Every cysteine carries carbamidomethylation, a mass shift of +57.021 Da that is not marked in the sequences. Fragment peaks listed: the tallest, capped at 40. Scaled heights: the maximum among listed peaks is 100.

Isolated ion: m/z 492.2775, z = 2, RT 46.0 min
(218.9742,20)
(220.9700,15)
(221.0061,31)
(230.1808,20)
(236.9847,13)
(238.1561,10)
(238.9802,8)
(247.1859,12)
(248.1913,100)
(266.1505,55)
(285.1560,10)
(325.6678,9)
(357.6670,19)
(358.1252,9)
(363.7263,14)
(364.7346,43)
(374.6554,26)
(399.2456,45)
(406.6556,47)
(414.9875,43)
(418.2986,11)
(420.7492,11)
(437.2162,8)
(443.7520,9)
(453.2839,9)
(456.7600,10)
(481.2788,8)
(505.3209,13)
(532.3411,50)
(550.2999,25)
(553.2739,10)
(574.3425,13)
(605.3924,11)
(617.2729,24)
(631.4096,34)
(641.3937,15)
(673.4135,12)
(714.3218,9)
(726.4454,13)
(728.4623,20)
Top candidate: FMTVSGLPK[+4.0251]
P(correct): 35%
Lower-ranked matches: other (prob. 65%)
Measured neutral mass: 982.540 Da
Annotation:
  230.1808 y2-H2O
  248.1913 y2
  418.2986 y4
  505.3209 y5

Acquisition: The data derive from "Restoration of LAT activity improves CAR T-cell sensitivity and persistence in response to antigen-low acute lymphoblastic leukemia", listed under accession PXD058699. Taxon: Homo sapiens. Recorded for this sample: strain: Jurkat (CD22BBz CAR clone) co-incubated with NALM6; material: cells; time: 15 min co-incubation; extract: phosphopeptides (TiO2 and Fe-NTA enrichment); fraction: high pH fraction 11. Digestion of the proteins employed trypsin. Instrument: Q Exactive HF-X (fragmentation by HCD).